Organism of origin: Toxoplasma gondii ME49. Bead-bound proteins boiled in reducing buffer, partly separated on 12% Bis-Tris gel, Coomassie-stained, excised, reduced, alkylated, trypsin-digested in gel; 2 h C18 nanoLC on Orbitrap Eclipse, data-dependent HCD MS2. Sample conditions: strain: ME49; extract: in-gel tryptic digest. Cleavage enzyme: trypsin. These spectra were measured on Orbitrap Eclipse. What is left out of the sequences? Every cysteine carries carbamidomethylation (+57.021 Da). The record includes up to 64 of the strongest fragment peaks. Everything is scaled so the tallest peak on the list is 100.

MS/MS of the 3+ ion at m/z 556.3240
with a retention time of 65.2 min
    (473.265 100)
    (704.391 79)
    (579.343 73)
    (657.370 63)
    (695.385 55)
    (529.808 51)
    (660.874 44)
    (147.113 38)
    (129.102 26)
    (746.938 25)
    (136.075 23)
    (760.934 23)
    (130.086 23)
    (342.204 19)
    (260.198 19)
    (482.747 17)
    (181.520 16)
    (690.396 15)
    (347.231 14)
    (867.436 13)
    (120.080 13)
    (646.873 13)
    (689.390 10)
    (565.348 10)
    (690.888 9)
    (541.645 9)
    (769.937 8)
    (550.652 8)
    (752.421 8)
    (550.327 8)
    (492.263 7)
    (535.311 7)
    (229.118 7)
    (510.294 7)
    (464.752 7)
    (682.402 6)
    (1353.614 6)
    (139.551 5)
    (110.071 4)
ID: RK(me3)TVTAMDIVYSLK
Reliability: 35%
Other candidates: another sequence or form (65%)
Peak labels: 129.102 y1-H2O, 130.086 y1-NH3, 136.075 imm. Y, 147.113 y1, 229.118 int. DI, 260.198 y2, 347.231 y3, 464.752 b8-NH3(2+), 473.265 b8(2+), 510.294 y4, 529.808 b9(2+), 550.327 parent-H2O(3+), 550.652 parent-NH3(3+), 579.343 b10(2+), 660.874 b11(2+), 695.385 b12-H2O(2+), 704.391 b12(2+), 752.421 b13-NH3(2+), 760.934 b13(2+)